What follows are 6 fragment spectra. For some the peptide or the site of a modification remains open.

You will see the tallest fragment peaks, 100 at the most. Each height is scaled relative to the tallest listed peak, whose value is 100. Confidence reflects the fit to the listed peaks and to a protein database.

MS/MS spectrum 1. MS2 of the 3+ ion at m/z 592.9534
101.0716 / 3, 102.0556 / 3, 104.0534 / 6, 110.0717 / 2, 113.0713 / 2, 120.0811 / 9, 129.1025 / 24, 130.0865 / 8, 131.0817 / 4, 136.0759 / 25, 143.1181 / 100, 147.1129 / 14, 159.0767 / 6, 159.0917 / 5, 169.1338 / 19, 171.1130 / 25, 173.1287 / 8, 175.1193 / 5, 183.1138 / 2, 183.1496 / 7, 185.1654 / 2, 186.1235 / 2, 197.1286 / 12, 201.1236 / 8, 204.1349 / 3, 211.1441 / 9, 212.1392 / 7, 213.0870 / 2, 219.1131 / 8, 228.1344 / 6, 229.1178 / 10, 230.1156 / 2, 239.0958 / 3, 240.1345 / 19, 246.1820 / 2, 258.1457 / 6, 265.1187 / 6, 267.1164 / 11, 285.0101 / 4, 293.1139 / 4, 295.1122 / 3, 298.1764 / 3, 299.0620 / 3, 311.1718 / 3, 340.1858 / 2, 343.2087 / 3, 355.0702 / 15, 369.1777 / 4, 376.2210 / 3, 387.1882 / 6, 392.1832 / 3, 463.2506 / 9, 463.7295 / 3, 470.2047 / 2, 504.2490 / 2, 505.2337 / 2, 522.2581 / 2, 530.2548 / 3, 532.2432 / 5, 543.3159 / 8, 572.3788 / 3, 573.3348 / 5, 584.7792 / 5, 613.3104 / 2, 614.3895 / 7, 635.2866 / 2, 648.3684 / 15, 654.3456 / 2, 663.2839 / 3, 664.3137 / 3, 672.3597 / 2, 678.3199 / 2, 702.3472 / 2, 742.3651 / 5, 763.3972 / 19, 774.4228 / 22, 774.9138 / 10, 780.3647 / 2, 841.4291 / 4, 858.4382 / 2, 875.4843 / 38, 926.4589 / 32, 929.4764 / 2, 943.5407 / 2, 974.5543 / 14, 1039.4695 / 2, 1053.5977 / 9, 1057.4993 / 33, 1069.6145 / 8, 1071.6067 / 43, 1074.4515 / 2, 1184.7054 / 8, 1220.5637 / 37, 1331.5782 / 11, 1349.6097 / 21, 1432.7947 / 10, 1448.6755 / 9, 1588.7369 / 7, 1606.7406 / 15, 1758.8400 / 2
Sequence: GLGTVEYMYDK(+57.02)STQK
Reliability: strong, 90%
Mods: carbamidomethylation on K11
Molecular formula: C77H121N19O27S
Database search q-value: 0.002
Taxon: Trypanosoma brucei
Observed mass: 1775.838 Da
Peak identities: Imm-Q = 101.07 | Imm-E = 102.06 | Imm-M = 104.05 | y1-H2O = 129.10 | y1-NH3 = 130.09 | internal GT-CO = 131.08 | Imm-Y = 136.08 | a2 = 143.12 | y1 = 147.11 | internal GT = 159.08 | b2 = 171.11 | internal TV-CO = 173.13 | internal TV-H2O = 183.11 | internal TV = 201.12 | b3 = 228.13 | internal VE = 229.12 | internal TQ = 230.12 | y2-NH3 = 258.15 | internal EY-CO = 265.12 | internal YM-CO = 267.12 | internal EY = 293.11 | internal YM = 295.11 | b4-H2O = 311.17 | y3 = 376.22 | internal GTVE = 387.19 | internal VEY = 392.18 | y4 = 463.25 | y7^2 = 463.73 | y5 = 648.37 | b7-H2O = 702.35 | y6 = 763.40 | y7 = 926.46 | y8 = 1057.50 | y9 = 1220.56 | y10 = 1349.61 | y11 = 1448.68 | y13-H2O = 1588.74 | y13 = 1606.74

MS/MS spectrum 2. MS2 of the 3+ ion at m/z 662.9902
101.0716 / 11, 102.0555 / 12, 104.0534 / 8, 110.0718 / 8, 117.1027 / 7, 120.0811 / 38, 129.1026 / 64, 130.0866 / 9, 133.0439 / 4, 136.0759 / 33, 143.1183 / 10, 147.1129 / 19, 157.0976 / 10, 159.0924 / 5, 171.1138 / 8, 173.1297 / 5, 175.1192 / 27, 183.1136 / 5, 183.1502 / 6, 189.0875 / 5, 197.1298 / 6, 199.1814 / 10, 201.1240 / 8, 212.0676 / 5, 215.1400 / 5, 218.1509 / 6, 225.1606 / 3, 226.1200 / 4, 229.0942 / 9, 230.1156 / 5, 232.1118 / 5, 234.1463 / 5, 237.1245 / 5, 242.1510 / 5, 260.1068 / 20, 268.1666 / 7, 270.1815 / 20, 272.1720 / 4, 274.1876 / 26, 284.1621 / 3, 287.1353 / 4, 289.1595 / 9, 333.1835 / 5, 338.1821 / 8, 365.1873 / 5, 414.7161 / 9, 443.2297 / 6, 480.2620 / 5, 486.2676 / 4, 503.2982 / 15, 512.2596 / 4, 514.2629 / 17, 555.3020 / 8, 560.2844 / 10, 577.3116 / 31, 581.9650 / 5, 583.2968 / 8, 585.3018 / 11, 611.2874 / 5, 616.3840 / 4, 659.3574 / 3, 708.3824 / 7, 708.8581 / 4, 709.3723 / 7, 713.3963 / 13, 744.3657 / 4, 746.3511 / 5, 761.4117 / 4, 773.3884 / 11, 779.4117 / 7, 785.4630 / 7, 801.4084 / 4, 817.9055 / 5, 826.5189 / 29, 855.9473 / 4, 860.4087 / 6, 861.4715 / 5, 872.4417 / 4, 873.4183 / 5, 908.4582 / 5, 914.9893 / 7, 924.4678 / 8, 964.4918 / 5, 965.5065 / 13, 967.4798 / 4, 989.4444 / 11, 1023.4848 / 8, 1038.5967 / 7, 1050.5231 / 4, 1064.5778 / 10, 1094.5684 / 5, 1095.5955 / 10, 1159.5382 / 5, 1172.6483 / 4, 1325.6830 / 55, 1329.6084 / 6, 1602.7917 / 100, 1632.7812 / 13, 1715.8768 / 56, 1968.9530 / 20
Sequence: ERIDAKN(+0.98)GLENYAFSMK
Reliability: very strong, 99%
Mods: deamidation on N7
Molecular formula: C86H135N23O29S
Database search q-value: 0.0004
Taxon: Trypanosoma brucei
Observed mass: 1985.949 Da
Peak identities: a1 = 102.06 | Imm-M = 104.05 | Imm-F = 120.08 | y1-H2O = 129.10 | y1-NH3 = 130.09 | Imm-Y = 136.08 | y1 = 147.11 | y3 = 365.19 | b7^2 = 414.72 | b8^2 = 443.23 | a4 = 486.27 | y4 = 512.26 | b4 = 514.26 | y5 = 583.30 | b5 = 585.30 | b6 = 713.40 | y6 = 746.35 | y7 = 860.41 | y8 = 989.44 | y10 = 1159.54

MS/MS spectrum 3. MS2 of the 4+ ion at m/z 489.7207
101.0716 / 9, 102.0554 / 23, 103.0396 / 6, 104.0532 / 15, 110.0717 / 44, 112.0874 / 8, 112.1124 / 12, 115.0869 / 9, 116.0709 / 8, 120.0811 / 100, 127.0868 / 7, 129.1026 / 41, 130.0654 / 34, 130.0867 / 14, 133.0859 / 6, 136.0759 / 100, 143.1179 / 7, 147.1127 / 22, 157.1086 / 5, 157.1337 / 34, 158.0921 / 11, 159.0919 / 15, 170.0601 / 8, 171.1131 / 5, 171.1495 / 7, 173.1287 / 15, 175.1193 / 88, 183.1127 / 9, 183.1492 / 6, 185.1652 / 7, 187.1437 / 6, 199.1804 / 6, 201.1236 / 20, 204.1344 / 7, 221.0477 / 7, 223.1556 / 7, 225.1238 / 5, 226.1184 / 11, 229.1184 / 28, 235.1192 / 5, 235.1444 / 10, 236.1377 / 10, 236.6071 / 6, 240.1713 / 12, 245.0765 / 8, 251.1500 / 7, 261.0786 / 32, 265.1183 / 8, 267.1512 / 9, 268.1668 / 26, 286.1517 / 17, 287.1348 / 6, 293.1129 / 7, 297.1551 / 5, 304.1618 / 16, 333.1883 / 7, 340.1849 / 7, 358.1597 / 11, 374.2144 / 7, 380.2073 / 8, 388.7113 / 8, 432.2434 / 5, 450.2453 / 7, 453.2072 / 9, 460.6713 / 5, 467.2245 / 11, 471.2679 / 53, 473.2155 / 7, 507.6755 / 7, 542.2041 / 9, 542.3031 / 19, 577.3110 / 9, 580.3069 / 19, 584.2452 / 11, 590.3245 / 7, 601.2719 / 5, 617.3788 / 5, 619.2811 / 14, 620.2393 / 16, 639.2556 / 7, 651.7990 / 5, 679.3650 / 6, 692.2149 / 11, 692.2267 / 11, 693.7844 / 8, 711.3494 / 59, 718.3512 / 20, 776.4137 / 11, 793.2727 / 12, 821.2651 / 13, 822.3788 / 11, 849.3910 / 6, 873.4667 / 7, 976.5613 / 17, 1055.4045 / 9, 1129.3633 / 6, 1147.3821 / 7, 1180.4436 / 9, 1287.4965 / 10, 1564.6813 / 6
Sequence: VYEFDEVYPPHAPQAR with a calcium ion in place of two protons (+37.947 Da); the site is not settled
Reliability: strong, 90%
Taxon: Trypanosoma brucei
Observed mass: 1954.854 Da
Peak identities: Imm-Q = 101.07 | Imm-E = 102.06 | Imm-H = 110.07 | Imm-R-NH3 = 112.09 | Imm-F = 120.08 | Imm-Y = 136.08 | y1-H2O = 157.11 | y1-NH3 = 158.09 | y1 = 175.12 | a2 = 235.14 | y4^2 = 236.14 | internal APQ = 297.16 | y6^2 = 340.18 | y3 = 374.21 | y7^2 = 388.71 | y4 = 471.27 | y12^3 = 473.22 | y5 = 542.30 | y11^2 = 651.80 | y6 = 679.37 | y7 = 776.41 | a6 = 793.27 | b6 = 821.27 | y8 = 873.47 | b9 = 1180.44 | y13 = 1564.68

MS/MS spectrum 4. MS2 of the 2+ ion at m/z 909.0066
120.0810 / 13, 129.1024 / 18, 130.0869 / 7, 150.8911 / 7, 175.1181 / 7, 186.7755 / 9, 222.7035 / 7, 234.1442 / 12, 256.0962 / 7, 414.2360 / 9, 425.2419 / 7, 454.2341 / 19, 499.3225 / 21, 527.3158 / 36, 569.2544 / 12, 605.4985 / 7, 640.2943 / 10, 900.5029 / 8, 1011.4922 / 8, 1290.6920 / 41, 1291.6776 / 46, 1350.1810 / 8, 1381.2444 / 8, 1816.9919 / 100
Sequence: KGEVLPVIDLLAN(+0.98)GYSK
Reliability: strong, 90%
Mods: deamidation on N13
Molecular formula: C83H137N19O26
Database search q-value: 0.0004
Taxon: Trypanosoma brucei
Observed mass: 1815.999 Da
Peak identities: y1-H2O = 129.10 | y1-NH3 = 130.09 | y2 = 234.14 | b4 = 414.24 | internal PVID = 425.24 | y4 = 454.23 | a5 = 499.32 | b5 = 527.32 | y5 = 569.25 | y6 = 640.29 | prec-NH3^2 = 900.50 | y12 = 1290.69 | prec = 1816.99

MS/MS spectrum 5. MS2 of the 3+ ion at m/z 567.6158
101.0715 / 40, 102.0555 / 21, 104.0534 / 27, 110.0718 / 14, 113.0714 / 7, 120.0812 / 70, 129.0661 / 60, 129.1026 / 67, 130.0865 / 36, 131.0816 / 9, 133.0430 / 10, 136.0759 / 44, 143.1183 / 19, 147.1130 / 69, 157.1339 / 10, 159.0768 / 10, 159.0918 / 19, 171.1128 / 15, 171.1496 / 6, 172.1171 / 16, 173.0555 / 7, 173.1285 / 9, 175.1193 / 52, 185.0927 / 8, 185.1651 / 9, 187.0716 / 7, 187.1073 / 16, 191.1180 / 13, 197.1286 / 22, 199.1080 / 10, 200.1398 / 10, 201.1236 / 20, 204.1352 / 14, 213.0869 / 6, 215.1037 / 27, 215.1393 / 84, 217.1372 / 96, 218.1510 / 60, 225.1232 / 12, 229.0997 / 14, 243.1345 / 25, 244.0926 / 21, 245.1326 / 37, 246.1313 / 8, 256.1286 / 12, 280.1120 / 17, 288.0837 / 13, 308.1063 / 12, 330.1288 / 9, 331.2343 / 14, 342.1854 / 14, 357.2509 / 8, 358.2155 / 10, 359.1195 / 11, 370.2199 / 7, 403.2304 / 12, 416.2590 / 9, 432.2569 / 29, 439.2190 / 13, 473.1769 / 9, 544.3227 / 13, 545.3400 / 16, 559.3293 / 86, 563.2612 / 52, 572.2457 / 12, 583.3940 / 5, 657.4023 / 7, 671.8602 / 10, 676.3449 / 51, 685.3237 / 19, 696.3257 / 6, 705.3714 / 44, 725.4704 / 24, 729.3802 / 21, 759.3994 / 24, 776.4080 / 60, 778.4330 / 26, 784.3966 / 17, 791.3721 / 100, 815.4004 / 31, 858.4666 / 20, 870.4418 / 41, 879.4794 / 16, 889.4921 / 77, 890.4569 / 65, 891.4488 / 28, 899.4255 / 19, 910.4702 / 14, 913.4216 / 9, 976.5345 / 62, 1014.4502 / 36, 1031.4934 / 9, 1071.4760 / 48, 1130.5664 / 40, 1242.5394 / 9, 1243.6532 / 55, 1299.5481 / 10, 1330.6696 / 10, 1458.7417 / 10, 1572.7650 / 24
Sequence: AGDDVLVH(+57.02)YDPMIAK
Reliability: moderate, 70%
Observed mass: 1699.826 Da
Peak identities: a2 = 101.07 | Imm-M = 104.05 | Imm-H = 110.07 | b2 = 129.07 | y1-H2O = 129.10 | y1-NH3 = 130.09 | Imm-Y = 136.08 | y1 = 147.11 | y2-H2O = 200.14 | y2-NH3 = 201.12 | y2 = 218.15 | b3 = 244.09 | internal GDD = 288.08 | internal DDV = 330.13 | y3 = 331.23 | internal PMI = 342.19 | b4 = 359.12 | internal H(+57.02)YD = 473.18 | y5 = 559.33 | internal VH(+57.02)YD = 572.25 | y11^2 = 671.86 | y12^2 = 729.38 | y14^2 = 815.40 | y8 = 1031.49 | y9 = 1130.57 | y10 = 1243.65 | y13 = 1572.77

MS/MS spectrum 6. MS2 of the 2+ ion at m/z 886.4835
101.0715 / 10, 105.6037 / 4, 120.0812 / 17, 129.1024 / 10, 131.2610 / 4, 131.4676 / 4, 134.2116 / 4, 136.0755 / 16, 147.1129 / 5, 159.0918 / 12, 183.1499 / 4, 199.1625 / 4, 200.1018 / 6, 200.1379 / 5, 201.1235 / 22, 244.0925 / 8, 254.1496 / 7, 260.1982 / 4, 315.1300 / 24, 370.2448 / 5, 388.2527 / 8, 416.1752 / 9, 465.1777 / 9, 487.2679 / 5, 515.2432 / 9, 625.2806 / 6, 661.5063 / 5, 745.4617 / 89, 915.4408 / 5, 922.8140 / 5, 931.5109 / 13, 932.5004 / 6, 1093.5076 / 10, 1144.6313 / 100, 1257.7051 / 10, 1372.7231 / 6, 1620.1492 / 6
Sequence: none found
Observed mass: 1770.952 Da

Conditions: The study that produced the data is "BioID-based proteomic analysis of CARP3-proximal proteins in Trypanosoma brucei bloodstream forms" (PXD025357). The sample material stems from Trypanosoma brucei. The proteins had been digested by trypsin. Source instrument: Q Exactive. Fragment m/z values are singly charged equivalents where a charge could be assigned, and as recorded otherwise.